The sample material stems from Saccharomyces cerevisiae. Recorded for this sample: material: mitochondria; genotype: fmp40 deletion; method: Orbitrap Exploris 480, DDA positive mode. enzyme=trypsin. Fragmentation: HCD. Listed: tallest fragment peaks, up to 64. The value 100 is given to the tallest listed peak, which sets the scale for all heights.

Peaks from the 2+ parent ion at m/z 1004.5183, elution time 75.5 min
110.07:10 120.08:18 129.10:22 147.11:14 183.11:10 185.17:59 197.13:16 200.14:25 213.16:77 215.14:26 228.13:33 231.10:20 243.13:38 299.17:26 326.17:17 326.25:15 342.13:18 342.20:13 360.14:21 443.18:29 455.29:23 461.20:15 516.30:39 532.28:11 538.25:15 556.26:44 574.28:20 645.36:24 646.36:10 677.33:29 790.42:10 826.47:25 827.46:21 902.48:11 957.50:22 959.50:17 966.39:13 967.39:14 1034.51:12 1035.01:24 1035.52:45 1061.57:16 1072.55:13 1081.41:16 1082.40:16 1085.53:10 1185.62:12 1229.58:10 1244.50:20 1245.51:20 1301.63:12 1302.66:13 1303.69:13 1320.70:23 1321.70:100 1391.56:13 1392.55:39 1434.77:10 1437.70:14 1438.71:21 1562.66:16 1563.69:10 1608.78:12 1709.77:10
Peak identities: [(147.11, "y(1) +K"), (677.33, "y(6)"), (790.42, "y(7) +I"), (1061.57, "y(10) +GTL"), (1321.70, "y(12) +PY"), (1434.77, "y(13) +I"), (215.14, "b(2) +IT"), (574.28, "b(5) +EET"), (129.10, "y(1)-H2O"), (1303.69, "y(12)-H2O"), (197.13, "b(2)-H2O"), (326.17, "b(3)-H2O"), (556.26, "b(5)-H2O"), (342.13, "int TEE-H2O"), (360.14, "int TEE"), (532.28, "int PYGTL"), (645.36, "int PYGTLI")]
Proposed peptide: ITEETIPYGTLIWATGN[Deamidated]K
Certainty: fairly high
Modified residues: deamidation on N17
Elemental formula: C92H142N20O30
Precursor error: +1.0 ppm
Matched intensity: 29%
Backbone bonds with an ion: 7 of 17
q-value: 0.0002
From protein: Rotenone-insensitive NADH-ubiquinone oxidoreductase, mitochondrial (NDI1, P32340)
Measured neutral mass: 2007.022 Da